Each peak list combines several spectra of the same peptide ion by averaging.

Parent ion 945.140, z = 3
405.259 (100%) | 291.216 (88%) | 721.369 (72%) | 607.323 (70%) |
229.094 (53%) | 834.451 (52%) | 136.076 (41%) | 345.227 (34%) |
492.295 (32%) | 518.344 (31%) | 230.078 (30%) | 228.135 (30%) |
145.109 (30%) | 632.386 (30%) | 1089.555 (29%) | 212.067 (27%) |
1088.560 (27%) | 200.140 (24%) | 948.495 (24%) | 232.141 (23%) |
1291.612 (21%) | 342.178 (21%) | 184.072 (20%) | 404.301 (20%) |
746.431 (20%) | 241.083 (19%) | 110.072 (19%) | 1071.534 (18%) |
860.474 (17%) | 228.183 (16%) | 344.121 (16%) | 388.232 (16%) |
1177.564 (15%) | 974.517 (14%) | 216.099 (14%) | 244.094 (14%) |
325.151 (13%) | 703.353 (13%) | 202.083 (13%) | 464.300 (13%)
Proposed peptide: [+144.1021]-SIFDNLNNDNINNINNNNNINK[+144.1021]
Est. probability: 99%
Calculated monoisotopic mass: 2832.3994 Da; Order not fixed by the main ion series: N8-D9, I11-I14
Matched peaks:
y2: 405.259
y1: 291.216
b5: 721.369
b4: 607.323
internal NN: 229.094
b6: 834.451
b2: 345.227
b3: 492.295
y3: 518.344
internal DN: 230.078
internal NL: 228.135
intact tag: 145.109
y4: 632.386
y8 M+1: 1089.555
y8: 1088.560
internal NL-CO: 200.140
b7: 948.495
b1: 232.141
b10: 1291.612
internal NLN: 342.178
y5: 746.431
y8-NH3: 1071.534
y6: 860.474
internal NND: 344.121
y2-NH3: 388.232
b9: 1177.564
y7: 974.517
b5-H2O: 703.353
internal DN-CO: 202.083
a3: 464.300

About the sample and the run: Biological source: Plasmodium falciparum. The fragments were produced by HCD.